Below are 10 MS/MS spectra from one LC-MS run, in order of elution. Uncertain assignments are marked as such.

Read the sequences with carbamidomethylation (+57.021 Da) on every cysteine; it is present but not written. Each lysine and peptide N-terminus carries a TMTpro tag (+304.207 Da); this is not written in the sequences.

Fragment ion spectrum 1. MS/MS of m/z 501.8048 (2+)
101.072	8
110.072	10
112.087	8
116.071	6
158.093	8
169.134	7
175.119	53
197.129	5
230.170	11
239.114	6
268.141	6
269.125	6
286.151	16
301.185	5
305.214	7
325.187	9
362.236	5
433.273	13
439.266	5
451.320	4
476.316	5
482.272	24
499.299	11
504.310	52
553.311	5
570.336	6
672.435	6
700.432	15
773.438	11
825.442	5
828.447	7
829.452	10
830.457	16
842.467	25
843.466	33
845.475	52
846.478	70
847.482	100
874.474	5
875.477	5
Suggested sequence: GAAPVQR
ID confidence: 99%
Other possibilities: -
Mods: only the fixed ones; Elemental formula: C37[13C]7H76N12[15N]2O12; Error: +0.8 ppm
Peak labels: y1 175.119, y4 499.299, y5 570.336, b1 362.236, b2 433.273, b3 504.310, b5 700.432, y1-NH3 158.093, y2-NH3 286.151, y4-NH3 482.272, y5-NH3 553.311, a3 476.316, a5 672.435, internal PVQ 325.187, Q immonium 101.072, R-NH3 immonium 112.087, tag ion 305.214

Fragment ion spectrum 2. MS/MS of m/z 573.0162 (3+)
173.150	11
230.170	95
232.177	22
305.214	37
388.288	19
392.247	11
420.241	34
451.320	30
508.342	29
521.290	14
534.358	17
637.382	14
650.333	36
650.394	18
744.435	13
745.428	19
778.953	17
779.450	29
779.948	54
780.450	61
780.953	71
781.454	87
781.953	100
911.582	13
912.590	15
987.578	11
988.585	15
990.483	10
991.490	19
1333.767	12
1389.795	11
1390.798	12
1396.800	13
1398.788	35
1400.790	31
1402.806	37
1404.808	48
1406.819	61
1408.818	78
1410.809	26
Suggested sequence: SEEPSKK
ID confidence: 90%
Other possibilities: -
Mods: only the fixed ones; Elemental formula: C57[13C]21H132N12[15N]6O23; Error: +1.6 ppm
Peak labels: y1 451.320, y4 2+ 534.358, b1 392.247, b2 521.290, b3 650.333, tag ion 305.214

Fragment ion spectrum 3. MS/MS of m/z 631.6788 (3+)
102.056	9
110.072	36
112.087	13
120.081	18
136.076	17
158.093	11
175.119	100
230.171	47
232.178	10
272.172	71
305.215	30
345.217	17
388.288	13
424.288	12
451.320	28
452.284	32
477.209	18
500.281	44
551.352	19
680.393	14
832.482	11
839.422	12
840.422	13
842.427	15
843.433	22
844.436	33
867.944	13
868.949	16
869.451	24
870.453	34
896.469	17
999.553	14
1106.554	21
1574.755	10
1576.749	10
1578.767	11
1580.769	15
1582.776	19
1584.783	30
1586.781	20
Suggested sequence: RIDFTESSSDK
ID confidence: 60%
Other possibilities: -
Peak labels: y1 451.320, b3 2+ 345.217, E immonium 102.056, R-NH3 immonium 112.087, F immonium 120.081, tag ion 305.215

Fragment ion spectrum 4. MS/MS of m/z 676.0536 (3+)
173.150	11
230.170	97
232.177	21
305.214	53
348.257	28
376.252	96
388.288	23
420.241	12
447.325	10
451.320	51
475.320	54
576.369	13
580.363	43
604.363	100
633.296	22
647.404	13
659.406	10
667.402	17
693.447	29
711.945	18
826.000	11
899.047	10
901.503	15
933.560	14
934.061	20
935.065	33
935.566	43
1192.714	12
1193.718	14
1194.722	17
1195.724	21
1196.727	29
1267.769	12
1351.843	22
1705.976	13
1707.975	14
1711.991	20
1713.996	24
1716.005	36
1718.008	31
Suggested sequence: AVMM(ox)KSSSEK
ID confidence: 75%
Other possibilities: -
Peak labels: y1 451.320, y2 580.363, b1 376.252, b2 475.320, a1 348.257, a2 447.325, tag ion 305.214

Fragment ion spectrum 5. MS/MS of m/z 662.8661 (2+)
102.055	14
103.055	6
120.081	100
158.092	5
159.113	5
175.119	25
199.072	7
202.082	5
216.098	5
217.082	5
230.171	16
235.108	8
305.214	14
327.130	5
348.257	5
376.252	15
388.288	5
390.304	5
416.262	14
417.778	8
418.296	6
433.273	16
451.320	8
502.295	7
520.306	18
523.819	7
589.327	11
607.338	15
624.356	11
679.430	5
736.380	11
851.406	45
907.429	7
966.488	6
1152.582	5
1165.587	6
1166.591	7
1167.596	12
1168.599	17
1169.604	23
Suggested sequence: ISSGMEGIAR
ID confidence: 90%
Other possibilities: -
Mods: only the fixed ones; Elemental formula: C49[13C]7H98N14[15N]2O18S; Error: +2.7 ppm; Protein match: Small ribosomal subunit protein uS3c (rps3, P56798); Protein positions: 53-62
Peak labels: y1 175.119, y4 416.262, y9 907.429, b1 418.296, b7 966.488, y1-NH3 158.092, a1 390.304, E immonium 102.055, tag ion 305.214
Another precursor seems to contribute: AGSSEDFTNSVSNPDNIKR, 4+, precursor 662.35. Ions: b2 433.273, b3 520.306, b4 607.338, b5 736.380, b6 851.406

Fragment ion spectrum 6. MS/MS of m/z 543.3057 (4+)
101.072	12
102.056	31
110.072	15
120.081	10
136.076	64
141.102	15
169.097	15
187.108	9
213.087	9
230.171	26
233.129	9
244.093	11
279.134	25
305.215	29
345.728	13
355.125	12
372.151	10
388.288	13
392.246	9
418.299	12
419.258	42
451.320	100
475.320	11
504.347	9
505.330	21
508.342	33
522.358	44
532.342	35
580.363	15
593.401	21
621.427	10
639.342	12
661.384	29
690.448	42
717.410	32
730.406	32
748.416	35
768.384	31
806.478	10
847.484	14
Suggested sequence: NIESVQGADVYPAAK
ID confidence: 99%
Other possibilities: -
Mods: only the fixed ones; Elemental formula: C84[13C]14H158N20[15N]4O30; Error: +0.5 ppm
Peak labels: y1 451.320, y2 522.358, y4 690.448, y4 2+ 345.728, b1 419.258, b2 532.342, b3 661.384, b4 748.416, b5 847.484, y2-NH3 505.330, b4-H2O 730.406, a2 504.347, internal PA-CO 141.102, internal PA 169.097, internal SV 187.108, internal GAD 244.093, internal QGAD 372.151, Q immonium 101.072, E immonium 102.056, Y immonium 136.076, tag ion 305.215

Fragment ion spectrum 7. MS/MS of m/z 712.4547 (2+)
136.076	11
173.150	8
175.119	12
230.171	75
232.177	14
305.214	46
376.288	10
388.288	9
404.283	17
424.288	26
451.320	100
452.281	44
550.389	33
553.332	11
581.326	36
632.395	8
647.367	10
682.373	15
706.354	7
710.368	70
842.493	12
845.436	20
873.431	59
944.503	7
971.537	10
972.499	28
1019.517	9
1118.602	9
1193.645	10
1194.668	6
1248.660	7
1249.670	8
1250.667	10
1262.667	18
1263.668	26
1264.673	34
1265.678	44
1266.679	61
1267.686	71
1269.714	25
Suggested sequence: VVEEIVK
ID confidence: 50%
Other possibilities: VVEIVEK (confidence 5%)
Peak labels, taking the likeliest candidate: y1 451.320, y2 550.389, b1 404.283, b3 632.395, y5-H2O 2+ 452.281, a1 376.288, tag ion 305.214

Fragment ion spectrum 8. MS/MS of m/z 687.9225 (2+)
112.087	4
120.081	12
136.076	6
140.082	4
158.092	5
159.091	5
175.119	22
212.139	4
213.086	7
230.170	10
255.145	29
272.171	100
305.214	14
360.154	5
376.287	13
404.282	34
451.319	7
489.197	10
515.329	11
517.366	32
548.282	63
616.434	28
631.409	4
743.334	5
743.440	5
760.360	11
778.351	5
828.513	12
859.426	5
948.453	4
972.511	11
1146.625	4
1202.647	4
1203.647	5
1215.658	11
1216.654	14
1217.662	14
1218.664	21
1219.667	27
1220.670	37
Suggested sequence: LVDIDAAVVR
ID confidence: 90%
Other possibilities: -
Mods: only the fixed ones; Elemental formula: C55[13C]7H108N14[15N]2O18; Error: +7.4 ppm
Peak labels: y1 175.119, y5 515.329, y7 743.440, b2 517.366, y1-NH3 158.092, R-NH3 immonium 112.087, tag ion 305.214
Another precursor seems to contribute: VIVPDFEPR, 2+, precursor 688.40. Ions: y2 272.171, y4 548.282, b3 616.434, y6 760.360, b5 828.513, y7 859.426, y8 972.511

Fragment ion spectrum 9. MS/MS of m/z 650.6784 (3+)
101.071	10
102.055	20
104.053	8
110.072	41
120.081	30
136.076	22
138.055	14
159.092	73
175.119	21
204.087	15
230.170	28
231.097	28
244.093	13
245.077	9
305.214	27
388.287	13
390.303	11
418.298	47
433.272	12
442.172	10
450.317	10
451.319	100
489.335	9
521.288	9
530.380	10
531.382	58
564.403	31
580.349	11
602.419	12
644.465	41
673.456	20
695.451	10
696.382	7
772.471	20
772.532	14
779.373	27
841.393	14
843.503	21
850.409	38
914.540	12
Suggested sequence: SEEEAWAAGGSGILLR
ID confidence: 90%
Other possibilities: -
Mods: only the fixed ones; Elemental formula: C79[13C]7H137N21[15N]2O28; Error: -2.3 ppm
Peak labels: y1 175.119, y8 772.471, y9 843.503, y10 914.540, b2 521.288, b4 779.373, b5 850.409, E immonium 102.055, W immonium 159.092, tag ion 305.214

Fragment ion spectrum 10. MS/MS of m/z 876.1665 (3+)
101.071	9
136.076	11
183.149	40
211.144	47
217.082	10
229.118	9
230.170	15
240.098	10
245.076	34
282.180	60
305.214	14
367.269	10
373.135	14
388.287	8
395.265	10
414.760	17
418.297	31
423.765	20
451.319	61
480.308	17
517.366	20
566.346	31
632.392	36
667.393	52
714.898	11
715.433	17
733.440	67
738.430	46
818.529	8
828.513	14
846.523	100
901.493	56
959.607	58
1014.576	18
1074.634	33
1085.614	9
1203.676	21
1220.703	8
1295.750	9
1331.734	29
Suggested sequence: IVDTLIDEQPLAIYATDK
ID confidence: 99%
Other possibilities: -
Mods: only the fixed ones; Elemental formula: C107[13C]14H198N22[15N]4O37; Error: +0.5 ppm
Peak labels: y1 451.319, y2 566.346, y3 667.393, y4 738.430, y5 901.493, y6 1014.576, y7 1085.614, y9 1295.750, b1 418.297, b2 517.366, b3 632.392, b4 733.440, b5 846.523, b6 959.607, b7 1074.634, b8 1203.676, b9 1331.734, b4-H2O 715.433, b5-H2O 828.513, a5 818.529, internal PL-CO 183.149, internal PL 211.144, internal DT 217.082, internal ID 229.118, internal DE 245.076, internal PLA 282.180, internal DEQ 373.135, internal PLAI 395.265, Q immonium 101.071, Y immonium 136.076, tag ion 305.214

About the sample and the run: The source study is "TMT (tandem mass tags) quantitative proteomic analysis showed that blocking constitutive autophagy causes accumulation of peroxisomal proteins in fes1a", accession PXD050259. Biological source: Arabidopsis thaliana. Experimental condition: material: seedlings; medium: MS solid medium. The protease here was trypsin. Tandem mass spectra were obtained on Q Exactive HF by means of HCD fragmentation.